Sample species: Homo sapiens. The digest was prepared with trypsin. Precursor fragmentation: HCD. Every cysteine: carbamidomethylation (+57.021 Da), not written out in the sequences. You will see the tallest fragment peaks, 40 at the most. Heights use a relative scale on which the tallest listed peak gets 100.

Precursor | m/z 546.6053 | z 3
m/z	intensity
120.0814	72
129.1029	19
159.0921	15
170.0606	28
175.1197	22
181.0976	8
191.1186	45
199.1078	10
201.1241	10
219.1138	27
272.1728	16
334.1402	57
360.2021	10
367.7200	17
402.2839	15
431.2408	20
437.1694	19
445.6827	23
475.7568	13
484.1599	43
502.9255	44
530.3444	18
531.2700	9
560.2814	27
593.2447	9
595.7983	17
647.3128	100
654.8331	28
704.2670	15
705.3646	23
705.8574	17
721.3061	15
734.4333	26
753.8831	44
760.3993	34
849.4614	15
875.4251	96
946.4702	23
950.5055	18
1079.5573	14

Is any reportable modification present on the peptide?
No.

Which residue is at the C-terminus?
Arginine, R.

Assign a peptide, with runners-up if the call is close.
MPTTQETDGFQVKR
Match probability: 0.99

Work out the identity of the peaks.
immonium F: 120.0814
y1+: 175.1197
y6++: 367.7200
y3+: 402.2839
y8++: 475.7568
y13+++: 502.9255
y4+: 530.3444
y9-H2O++: 531.2700
y10-NH3++: 595.7983
y11++: 654.8331
y6+: 734.4333
y13++: 753.8831
y7+: 849.4614
y8+: 950.5055
y9+: 1079.5573